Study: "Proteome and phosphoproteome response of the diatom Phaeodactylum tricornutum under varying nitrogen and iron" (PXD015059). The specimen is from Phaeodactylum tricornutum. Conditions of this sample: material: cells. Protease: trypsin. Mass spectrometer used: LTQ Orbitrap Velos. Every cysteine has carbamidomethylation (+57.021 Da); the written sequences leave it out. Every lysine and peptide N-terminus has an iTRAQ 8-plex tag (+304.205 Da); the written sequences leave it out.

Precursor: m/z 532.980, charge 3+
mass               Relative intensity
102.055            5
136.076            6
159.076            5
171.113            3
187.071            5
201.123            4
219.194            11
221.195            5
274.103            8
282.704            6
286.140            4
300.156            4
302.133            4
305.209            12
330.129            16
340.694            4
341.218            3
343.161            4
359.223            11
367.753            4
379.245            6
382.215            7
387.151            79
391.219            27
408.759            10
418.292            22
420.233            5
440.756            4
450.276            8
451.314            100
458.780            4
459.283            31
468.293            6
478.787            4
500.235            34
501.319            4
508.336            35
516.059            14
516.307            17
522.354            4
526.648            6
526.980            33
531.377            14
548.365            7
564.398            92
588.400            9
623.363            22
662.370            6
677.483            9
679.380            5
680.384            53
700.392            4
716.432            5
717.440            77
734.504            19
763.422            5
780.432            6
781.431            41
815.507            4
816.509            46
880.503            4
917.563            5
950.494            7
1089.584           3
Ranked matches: {"ILGEVTGDGK": 0.90}
Elemental formula: C56[13C]14H121N17[15N]2O22 | Calculated monoisotopic mass: 1595.9344 Da | Explained intensity: 55% | Bond coverage: 9 of 9 | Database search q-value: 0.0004 | From protein: phosphoribosylformylglycinamidine synthase (PHATRDRAFT_17772, B7FQE5) | Residues whose order the peaks leave open: none
Peak labels: 102.06: imm E, 159.08: internal TG, 171.11: internal LG, 187.07: internal GE, 201.12: internal VT, 274.10: internal TGD, 286.14: internal GEV, 300.16: internal LGE, 305.21: intact tag, 340.69: y4^2+, 382.22: y5-H2O^2+, 391.22: y5^2+, 418.29: b1, 440.76: y6^2+, 451.31: y1, 508.34: y2, 526.98: prec-H2O^3+, 531.38: b2, 588.40: b3, 623.36: y3, 662.37: y4-H2O, 680.38: y4, 717.44: b4, 763.42: y5-H2O, 781.43: y5, 816.51: b5, 880.50: y6, 917.56: b6